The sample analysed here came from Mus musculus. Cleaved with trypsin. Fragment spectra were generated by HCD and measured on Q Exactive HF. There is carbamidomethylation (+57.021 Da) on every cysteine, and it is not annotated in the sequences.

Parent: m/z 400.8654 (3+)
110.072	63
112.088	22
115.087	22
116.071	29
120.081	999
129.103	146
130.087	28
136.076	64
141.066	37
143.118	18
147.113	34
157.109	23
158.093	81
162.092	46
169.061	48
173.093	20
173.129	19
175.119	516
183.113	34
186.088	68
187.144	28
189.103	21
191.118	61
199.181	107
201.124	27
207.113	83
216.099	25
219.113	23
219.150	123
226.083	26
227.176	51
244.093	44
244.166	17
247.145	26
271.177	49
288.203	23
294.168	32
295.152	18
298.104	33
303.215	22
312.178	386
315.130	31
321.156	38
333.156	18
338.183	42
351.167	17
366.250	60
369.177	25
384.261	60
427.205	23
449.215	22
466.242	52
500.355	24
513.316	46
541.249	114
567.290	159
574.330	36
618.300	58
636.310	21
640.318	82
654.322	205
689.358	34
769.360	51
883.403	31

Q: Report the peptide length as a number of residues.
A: It contains 10 residues.

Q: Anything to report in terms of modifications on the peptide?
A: No, there is none to report.

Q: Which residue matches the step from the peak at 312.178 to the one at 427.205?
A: The peaks are 115.027 apart, matching aspartate (D) with residue mass 115.027.

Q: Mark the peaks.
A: y1+ +R (175.12); y2+ +H (312.18); y3+ +D (427.21); y4+ +N (541.25); y5+ +V (640.32); y6+ +E (769.36); y7+ +N (883.40); b2+ +VF (247.15); y1-H2O+ (157.11); y1-NH3+ (158.09); y2-H2O+ (294.17); y2-NH3+ (295.15); a2+ (219.15); int. AN (186.09); int. FA-CO (191.12); int. NE-CO (216.10); int. FA (219.11); int. NE-H2O (226.08); int. NE (244.09); int. ANE (315.13); int. FAN (333.16); imm. H (110.07); imm. R-NH3 (112.09); imm. F (120.08)

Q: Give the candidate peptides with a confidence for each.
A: VFANEVNDHR [very strong, 99%]

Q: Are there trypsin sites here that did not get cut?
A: There are none.

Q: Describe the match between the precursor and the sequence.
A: The m/z calculates to 400.8634, so the error is +5.0 ppm.